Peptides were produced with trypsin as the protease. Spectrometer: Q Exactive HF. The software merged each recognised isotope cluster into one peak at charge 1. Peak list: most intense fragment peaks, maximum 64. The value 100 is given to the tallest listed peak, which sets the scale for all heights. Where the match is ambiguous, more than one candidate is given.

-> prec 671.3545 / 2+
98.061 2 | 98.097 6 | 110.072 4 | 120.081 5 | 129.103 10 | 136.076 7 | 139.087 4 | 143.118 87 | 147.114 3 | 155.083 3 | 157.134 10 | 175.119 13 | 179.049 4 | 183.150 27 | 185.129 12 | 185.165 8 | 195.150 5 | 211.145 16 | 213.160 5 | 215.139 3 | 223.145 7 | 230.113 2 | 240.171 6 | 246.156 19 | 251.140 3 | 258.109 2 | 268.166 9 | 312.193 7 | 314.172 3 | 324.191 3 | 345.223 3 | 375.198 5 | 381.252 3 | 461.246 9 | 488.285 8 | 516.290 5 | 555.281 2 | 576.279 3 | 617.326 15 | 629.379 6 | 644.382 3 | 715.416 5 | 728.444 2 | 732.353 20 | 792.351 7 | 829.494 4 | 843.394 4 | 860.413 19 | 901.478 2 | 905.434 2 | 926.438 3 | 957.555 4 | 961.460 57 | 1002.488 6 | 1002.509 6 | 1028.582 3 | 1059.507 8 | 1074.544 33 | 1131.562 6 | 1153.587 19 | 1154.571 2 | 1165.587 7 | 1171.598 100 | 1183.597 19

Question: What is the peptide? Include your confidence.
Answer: {"(+57.02)-LPLTQDEIEAR": "85%"}

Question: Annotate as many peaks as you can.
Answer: 143.12 -> a1 | 175.12 -> y1 | 183.15 -> internal-PL-CO | 211.15 -> internal-PL | 215.14 -> internal-LT | 230.11 -> internal-TQ | 240.17 -> a2 | 246.16 -> y2 | 268.17 -> b2 | 312.19 -> internal-PLT | 314.17 -> internal-IEA | 375.20 -> y3 | 381.25 -> b3 | 488.29 -> y4 | 555.28 -> internal-PLTQD | 617.33 -> y5 | 732.35 -> y6 | 843.39 -> y7-NH3 | 860.41 -> y7 | 961.46 -> y8 | 1074.54 -> y9 | 1153.59 -> y10-H2O | 1154.57 -> y10-NH3 | 1171.60 -> y10

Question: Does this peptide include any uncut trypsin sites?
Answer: No.

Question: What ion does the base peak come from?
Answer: At m/z 1171.598 the ion is y10, which denotes the last 10 residues (PLTQDEIEAR), charge 1+.

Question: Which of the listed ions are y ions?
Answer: y1, y2, y3, y4, y5, y6, y7, y8, y9 and y10.

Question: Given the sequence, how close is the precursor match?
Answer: Error +0.6 ppm vs. calculated m/z 671.3541.